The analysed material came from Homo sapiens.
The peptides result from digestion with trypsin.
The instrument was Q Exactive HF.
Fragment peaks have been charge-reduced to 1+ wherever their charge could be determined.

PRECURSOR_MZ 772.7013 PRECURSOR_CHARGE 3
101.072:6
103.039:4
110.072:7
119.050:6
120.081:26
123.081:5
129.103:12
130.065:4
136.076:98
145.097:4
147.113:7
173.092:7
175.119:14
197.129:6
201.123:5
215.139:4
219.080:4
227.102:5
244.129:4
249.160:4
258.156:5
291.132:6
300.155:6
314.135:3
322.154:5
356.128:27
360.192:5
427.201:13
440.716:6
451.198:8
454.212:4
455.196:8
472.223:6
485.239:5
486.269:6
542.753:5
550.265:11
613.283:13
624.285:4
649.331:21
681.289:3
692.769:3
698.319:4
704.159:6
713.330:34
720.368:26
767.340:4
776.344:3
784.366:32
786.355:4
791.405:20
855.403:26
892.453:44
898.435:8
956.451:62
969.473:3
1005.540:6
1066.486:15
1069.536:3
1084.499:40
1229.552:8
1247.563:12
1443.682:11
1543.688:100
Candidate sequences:
- QPM(+15.99)VPESLADYITAAYVEM(+15.99)R, probability 99%
Molecular formula: C101H158N24O34S2
Precursor mass error: +0.3 ppm
Backbone bonds with an ion: 14 of 19
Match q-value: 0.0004
Protein: DNA replication licensing factor MCM7 (MCM7, P33993)
Location: 570-589
Organism: Homo sapiens
Precursor neutral mass: 2315.082 Da
Stretches of unproven order: Q1-V4, P5-E6, S7-L8
Annotation: 175.119 = y1; 322.154 = y2; 451.198 = y3; 550.265 = y4; 713.330 = y5; 784.366 = y6; 855.403 = y7; 956.451 = y8; 1069.536 = y9; 472.223 = b4; 698.319 = b6; 898.435 = b8; 969.473 = b9; 1084.499 = b10; 1247.563 = b11; 258.156 = y2-CH4SO; 486.269 = y4-CH4SO; 649.331 = y5-CH4SO; 720.368 = y6-CH4SO; 791.405 = y7-CH4SO; 892.453 = y8-CH4SO; 1005.540 = y9-CH4SO; 356.128 = b3-NH3; 454.212 = b4-H2O; 455.196 = b4-NH3; 681.289 = b6-NH3; 767.340 = b7-H2O; 1066.486 = b10-H2O; 1229.552 = b11-H2O; 1443.682 = b13-H2O; 101.072 = a1; 145.097 = internal TA-CO; 173.092 = internal TA; 197.129 = internal VP; 201.123 = internal SL; 215.139 = internal IT; 227.102 = internal PE; 244.129 = internal TAA; 300.155 = internal LAD; 314.135 = internal PES; 613.283 = internal PESLAD; 136.076 = immonium Y